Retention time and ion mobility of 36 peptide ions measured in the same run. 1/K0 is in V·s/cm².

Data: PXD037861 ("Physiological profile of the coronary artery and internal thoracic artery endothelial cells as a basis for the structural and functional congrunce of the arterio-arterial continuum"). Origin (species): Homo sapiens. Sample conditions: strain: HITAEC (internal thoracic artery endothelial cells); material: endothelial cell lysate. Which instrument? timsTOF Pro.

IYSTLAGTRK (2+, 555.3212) RT 10.1 min; 1/K0 = 0.936
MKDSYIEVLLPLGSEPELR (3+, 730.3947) RT 37.6 min; 1/K0 = 1.032
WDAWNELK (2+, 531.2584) RT 26.0 min; 1/K0 = 0.872
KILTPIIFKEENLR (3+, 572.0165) RT 25.4 min; 1/K0 = 0.916
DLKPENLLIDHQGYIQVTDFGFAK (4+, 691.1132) RT 37.5 min; 1/K0 = 0.971
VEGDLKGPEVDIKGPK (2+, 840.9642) RT 16.1 min; 1/K0 = 1.107
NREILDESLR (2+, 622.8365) RT 15.4 min; 1/K0 = 0.957
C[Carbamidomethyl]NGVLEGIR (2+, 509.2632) RT 16.8 min; 1/K0 = 0.874
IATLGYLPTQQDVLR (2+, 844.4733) RT 30.8 min; 1/K0 = 1.108
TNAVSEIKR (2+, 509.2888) RT 8.4 min; 1/K0 = 0.875
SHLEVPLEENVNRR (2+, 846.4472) RT 16.7 min; 1/K0 = 1.137
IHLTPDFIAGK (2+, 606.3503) RT 23.9 min; 1/K0 = 0.937
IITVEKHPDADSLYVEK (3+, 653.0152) RT 18.4 min; 1/K0 = 0.936
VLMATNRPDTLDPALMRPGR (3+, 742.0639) RT 24.0 min; 1/K0 = 1.005
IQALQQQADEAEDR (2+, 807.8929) RT 14.1 min; 1/K0 = 1.055
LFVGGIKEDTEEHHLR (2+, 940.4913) RT 15.7 min; 1/K0 = 1.225
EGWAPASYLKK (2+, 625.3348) RT 20.4 min; 1/K0 = 0.977
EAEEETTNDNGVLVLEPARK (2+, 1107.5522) RT 19.8 min; 1/K0 = 1.244
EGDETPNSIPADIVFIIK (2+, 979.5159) RT 41.1 min; 1/K0 = 1.177
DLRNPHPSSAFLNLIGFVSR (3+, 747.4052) RT 39.8 min; 1/K0 = 0.930
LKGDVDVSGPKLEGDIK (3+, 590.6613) RT 17.4 min; 1/K0 = 0.925
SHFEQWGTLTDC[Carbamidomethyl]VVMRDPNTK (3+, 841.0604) RT 27.0 min; 1/K0 = 1.088
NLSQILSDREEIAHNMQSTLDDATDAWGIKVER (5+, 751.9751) RT 40.3 min; 1/K0 = 1.000
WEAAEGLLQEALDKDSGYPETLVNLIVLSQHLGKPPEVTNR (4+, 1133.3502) RT 46.7 min; 1/K0 = 1.272
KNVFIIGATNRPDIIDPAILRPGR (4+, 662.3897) RT 31.2 min; 1/K0 = 0.979
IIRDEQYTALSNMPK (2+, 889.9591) RT 20.3 min; 1/K0 = 1.163
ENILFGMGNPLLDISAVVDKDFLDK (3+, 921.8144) RT 47.2 min; 1/K0 = 1.046
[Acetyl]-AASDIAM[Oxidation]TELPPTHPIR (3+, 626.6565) RT 16.8 min; 1/K0 = 0.877
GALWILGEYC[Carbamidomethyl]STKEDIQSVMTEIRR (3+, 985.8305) RT 42.3 min; 1/K0 = 1.194
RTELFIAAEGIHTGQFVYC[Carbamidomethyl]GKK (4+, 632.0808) RT 26.5 min; 1/K0 = 0.929
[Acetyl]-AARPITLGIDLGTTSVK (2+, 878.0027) RT 32.9 min; 1/K0 = 1.150
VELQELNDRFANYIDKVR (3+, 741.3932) RT 31.6 min; 1/K0 = 0.994
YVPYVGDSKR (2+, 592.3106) RT 12.3 min; 1/K0 = 0.950
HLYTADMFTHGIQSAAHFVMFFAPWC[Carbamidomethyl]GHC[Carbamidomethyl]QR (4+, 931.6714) RT 46.1 min; 1/K0 = 1.130
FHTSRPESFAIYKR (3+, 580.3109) RT 14.6 min; 1/K0 = 0.875
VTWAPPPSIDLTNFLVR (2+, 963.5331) RT 43.8 min; 1/K0 = 1.172